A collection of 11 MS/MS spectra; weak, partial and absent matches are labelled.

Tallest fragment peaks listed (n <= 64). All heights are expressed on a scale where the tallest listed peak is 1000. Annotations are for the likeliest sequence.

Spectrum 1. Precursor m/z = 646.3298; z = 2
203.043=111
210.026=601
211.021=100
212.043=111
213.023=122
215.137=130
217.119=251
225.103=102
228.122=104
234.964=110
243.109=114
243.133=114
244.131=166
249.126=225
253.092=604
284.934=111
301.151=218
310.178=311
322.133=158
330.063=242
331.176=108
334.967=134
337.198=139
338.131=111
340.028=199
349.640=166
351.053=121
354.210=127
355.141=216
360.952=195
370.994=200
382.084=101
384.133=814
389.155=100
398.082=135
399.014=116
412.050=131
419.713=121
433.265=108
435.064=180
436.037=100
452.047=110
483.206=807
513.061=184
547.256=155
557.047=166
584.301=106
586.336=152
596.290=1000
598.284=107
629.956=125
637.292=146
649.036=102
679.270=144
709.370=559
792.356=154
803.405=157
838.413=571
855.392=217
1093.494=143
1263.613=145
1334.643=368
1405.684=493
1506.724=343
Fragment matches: y2 at 217.119; b6 at 679.270; b7 at 792.356
Proposed peptide: TNDSFNIVALTP [90%]

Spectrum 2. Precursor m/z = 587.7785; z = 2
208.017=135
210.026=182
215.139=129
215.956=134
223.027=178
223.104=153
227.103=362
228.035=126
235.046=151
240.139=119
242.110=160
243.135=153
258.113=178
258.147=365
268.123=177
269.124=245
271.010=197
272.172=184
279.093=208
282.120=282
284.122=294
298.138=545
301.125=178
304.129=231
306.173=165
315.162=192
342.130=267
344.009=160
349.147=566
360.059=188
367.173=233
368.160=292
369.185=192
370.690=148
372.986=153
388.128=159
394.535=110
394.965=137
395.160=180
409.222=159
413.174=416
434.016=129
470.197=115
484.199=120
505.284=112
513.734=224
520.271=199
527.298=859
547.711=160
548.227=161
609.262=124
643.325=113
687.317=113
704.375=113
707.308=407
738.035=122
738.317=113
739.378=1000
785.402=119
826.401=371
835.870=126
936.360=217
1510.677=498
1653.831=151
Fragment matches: y2 at 272.172; b3 at 349.147; y5 at 527.298; y7 at 739.378; y8 at 826.401
Proposed peptide: ANYSPDPSAPR [90%]

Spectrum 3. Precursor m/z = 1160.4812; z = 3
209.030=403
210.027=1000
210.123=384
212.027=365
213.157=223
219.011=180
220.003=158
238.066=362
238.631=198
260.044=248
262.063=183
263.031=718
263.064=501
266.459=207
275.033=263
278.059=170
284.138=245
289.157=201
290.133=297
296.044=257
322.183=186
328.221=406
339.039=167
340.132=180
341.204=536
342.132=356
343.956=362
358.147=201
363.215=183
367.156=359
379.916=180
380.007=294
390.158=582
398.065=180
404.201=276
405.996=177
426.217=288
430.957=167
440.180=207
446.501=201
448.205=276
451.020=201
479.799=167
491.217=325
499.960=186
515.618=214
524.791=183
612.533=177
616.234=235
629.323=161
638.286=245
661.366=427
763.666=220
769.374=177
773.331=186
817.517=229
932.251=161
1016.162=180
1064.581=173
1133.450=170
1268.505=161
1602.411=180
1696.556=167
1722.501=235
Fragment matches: b2-18 at 210.123; y2 at 289.157; b4-18 at 440.180; y4 at 491.217; y5 at 638.286; b10-18 at 1133.450; y11 at 1268.505
Proposed peptide: LNDDANEYDTPWDLTDGYLDDDDGLFSDNR [60%]

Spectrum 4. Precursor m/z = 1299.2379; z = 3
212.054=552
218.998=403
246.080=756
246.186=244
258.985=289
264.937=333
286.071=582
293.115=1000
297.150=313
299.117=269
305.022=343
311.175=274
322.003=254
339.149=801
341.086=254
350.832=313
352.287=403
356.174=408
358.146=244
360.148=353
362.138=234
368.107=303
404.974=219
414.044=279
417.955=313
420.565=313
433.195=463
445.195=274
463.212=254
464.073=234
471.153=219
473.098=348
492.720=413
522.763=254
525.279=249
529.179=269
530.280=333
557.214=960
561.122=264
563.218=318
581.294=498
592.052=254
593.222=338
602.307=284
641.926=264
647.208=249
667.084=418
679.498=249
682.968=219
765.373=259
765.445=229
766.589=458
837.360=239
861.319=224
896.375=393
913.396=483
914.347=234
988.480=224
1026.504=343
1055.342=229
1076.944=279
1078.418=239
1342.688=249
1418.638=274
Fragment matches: y5 at 581.294; b8-17 at 896.375; b8 at 913.396
Proposed peptide: EINPDTNEPFDGDEGFQDEYEIDSIFLNAGDYVK [55%]

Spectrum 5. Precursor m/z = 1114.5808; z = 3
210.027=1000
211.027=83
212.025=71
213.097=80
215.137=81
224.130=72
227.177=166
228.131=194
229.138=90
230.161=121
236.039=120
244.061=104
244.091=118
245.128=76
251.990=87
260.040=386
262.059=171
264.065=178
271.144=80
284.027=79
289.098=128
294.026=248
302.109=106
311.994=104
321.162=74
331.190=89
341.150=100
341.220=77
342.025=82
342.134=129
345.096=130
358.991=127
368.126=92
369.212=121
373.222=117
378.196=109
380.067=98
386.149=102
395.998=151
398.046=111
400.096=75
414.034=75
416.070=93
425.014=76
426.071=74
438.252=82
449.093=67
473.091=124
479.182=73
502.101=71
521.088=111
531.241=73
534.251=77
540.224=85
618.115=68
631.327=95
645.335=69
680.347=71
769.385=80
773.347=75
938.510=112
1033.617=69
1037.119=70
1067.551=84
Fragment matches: nothing assigned
Proposed peptide: none found

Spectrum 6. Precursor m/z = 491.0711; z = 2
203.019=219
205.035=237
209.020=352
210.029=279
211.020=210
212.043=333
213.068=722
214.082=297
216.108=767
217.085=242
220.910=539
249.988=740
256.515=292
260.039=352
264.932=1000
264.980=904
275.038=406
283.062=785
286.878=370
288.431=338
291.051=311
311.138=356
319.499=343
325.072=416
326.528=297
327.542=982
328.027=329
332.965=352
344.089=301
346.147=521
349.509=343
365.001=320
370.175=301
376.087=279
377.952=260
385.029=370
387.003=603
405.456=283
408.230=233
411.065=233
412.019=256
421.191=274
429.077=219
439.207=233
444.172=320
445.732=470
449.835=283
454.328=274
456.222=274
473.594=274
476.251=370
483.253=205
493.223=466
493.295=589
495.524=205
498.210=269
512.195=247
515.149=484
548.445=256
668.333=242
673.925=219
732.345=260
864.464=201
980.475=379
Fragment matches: nothing assigned
Proposed peptide: no reliable match

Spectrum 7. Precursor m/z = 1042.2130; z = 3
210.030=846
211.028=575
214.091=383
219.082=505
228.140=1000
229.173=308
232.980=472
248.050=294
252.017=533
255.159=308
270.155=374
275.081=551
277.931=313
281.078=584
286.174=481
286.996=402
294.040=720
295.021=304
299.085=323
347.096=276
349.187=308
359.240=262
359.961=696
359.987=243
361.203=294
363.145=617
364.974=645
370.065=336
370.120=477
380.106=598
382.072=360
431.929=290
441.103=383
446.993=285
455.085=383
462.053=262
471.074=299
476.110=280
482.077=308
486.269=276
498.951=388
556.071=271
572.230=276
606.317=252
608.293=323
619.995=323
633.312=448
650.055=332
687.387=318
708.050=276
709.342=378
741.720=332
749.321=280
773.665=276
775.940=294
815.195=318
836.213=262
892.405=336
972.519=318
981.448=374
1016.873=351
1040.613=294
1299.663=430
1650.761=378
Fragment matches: y3 at 359.240; y7 at 687.387; y10 at 972.519; y13 at 1299.663
Proposed peptide: AGALPILTSLAETASGQMLNVNADVAAGELAR [60%]

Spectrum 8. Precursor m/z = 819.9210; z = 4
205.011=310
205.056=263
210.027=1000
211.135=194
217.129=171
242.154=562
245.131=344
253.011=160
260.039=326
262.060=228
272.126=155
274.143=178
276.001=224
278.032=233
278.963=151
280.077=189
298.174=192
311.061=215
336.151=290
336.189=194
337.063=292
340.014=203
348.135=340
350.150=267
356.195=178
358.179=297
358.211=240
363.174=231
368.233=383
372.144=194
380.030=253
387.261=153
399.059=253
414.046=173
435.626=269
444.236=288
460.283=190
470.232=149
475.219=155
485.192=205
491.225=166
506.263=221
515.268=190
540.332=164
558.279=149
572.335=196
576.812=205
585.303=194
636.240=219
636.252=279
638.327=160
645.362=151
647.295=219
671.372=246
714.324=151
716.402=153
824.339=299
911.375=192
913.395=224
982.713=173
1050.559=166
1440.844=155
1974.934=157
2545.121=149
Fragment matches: b5-17 at 470.232; b6 at 558.279; y13(2+) at 647.295; b7 at 671.372; y8 at 824.339; y9 at 911.375
Proposed peptide: TSIANALAGELQVPFISISAPSVVSGMSGESEK [60%]

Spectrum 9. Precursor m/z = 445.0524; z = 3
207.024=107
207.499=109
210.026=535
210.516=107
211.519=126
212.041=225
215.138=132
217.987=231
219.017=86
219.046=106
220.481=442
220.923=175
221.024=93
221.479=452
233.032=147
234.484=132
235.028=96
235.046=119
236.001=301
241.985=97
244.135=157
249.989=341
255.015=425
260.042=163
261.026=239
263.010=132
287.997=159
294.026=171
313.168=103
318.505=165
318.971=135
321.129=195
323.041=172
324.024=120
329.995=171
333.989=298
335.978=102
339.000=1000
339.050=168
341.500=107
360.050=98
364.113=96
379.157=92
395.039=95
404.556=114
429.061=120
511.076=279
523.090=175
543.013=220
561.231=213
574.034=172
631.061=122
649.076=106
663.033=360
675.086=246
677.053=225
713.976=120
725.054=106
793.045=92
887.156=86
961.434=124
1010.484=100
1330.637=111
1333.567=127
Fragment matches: nothing assigned
Proposed peptide: unassigned

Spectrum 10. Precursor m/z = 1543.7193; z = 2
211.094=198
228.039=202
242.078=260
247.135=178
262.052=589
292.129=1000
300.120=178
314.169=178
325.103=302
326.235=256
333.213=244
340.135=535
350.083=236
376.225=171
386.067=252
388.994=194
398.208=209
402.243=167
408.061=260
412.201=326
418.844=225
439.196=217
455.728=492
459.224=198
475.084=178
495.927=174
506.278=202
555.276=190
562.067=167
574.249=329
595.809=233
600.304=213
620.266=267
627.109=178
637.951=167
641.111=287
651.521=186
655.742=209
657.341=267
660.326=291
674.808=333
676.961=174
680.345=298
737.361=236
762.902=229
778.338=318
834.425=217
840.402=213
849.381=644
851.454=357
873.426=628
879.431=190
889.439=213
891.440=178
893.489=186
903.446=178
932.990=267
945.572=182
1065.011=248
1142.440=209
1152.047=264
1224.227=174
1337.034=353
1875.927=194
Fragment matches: nothing assigned
Proposed peptide: none found

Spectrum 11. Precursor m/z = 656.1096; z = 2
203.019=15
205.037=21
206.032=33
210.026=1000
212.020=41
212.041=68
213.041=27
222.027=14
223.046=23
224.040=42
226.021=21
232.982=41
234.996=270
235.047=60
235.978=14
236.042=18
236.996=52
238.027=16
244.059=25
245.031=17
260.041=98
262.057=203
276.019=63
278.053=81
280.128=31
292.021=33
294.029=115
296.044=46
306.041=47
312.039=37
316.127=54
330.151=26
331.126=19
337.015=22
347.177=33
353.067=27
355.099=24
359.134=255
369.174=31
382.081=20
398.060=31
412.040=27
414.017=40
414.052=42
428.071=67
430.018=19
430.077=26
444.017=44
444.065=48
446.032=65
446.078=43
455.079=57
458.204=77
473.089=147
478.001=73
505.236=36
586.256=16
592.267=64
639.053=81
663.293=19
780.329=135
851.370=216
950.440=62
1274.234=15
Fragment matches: nothing assigned
Proposed peptide: unknown

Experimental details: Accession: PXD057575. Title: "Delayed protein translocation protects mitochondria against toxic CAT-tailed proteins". The sample was prepared from Saccharomyces cerevisiae. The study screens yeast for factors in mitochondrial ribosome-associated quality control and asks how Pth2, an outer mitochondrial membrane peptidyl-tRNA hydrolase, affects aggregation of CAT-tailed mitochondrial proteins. Peptides were generated by digestion with trypsin. The spectra were recorded on impact II. Peaks come from MaxQuant's processed lists, in which most multiply charged fragments are given as 1+.